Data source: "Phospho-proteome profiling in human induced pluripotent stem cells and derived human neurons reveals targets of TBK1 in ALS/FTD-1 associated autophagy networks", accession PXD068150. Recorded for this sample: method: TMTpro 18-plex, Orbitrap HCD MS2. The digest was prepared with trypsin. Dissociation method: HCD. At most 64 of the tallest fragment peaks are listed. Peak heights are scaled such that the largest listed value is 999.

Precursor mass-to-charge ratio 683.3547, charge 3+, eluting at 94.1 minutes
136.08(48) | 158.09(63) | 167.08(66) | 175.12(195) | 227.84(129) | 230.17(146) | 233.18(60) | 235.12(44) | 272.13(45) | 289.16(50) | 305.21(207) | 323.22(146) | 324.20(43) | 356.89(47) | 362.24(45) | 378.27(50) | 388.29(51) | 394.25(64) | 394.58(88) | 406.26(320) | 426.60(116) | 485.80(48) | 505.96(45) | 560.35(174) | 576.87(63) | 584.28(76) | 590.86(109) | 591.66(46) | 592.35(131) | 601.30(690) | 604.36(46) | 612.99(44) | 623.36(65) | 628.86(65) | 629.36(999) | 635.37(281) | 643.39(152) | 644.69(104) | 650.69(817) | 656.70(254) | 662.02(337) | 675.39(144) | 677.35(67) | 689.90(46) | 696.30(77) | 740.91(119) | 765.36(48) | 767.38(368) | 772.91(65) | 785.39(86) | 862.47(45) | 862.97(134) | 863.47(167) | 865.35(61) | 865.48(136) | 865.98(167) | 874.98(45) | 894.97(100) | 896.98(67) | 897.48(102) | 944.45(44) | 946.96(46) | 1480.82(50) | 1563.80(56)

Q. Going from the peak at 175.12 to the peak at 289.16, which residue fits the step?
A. The spacing comes out at 114.04. That corresponds to asparagine (N), residue mass 114.04.

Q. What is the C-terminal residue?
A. Arginine (R).

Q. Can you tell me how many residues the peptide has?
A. Its length is 12 residues.

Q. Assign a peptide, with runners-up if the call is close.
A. [TMTpro]-TPTM[Oxidation]K[TMTpro]PS[Phospho]PSQNR
Conf.: 0.99
Runners-up: nothing close

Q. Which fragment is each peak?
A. 175.12 y1, 289.16 y2, 601.30 y5, 865.35 y7, 406.26 b1, 604.36 b3, 592.35 b5^2+, 772.91 b8^2+, 158.09 y1-17, 272.13 y2-17, 584.28 y5-17, 767.38 y7-98, 675.39 b7-98^2+, 378.27 a1, 650.69 parent-98^3+, 662.02 parent-64^3+, 677.35 parent-18^3+, 305.21 tag ion

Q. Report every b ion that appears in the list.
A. b1, b3, b5 and b8.

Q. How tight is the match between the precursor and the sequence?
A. Since the calculated m/z is 683.3546, the error works out to +0.2 ppm.

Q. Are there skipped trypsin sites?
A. The peptide contains none.

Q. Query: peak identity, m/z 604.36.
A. That's b3 at m/z 604.36, in other words the first 3 residues (TPT), charge 1+.